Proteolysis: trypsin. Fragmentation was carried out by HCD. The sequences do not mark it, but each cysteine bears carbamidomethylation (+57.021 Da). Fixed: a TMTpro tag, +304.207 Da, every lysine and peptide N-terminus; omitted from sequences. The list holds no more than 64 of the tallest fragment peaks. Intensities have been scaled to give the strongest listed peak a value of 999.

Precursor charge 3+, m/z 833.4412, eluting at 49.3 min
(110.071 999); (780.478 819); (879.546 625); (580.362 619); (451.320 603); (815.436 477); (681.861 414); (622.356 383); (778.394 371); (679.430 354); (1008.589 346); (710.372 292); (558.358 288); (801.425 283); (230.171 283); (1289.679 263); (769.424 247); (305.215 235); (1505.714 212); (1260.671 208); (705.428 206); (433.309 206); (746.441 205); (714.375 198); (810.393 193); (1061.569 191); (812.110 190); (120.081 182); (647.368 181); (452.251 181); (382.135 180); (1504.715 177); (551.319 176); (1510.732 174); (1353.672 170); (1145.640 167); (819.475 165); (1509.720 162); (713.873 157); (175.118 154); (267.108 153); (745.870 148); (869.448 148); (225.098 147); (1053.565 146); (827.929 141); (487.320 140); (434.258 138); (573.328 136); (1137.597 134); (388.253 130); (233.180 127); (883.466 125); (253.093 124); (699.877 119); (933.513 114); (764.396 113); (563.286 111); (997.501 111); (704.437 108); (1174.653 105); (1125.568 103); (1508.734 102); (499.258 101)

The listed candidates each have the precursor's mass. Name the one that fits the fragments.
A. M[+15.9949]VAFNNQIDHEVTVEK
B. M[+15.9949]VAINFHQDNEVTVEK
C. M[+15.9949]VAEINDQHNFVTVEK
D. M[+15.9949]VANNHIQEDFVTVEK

A
The matched b and y ions number 19 for A, 11 for B, 9 for C and 10 for D.

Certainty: 99%
Annotation: imm(H) (110.071), imm(F) (120.081), int DH-CO (225.098), int DH (253.093), int HE (267.108), tag ion (305.215), int DHE (382.135), y1-H2O (433.309), y1 (451.320), b1 (452.251), b2-CH4SO (487.320), b2 (551.319), b3-CH4SO (558.358), y7²⁺ (573.328), y2 (580.362), b3 (622.356), y3 (679.430), b4-CH4SO (705.428), b10²⁺ (745.870), b4 (769.424), y4 (780.478), b11²⁺ (810.393), parent-CH4SO³⁺ (812.110), y5 (879.546), b5 (883.466), b6-CH4SO (933.513), b6 (997.501), y6 (1008.589), b7-CH4SO (1061.569), b7 (1125.568), y7 (1145.640), b8-CH4SO (1174.653), y8 (1260.671), b9-CH4SO (1289.679), b9 (1353.672)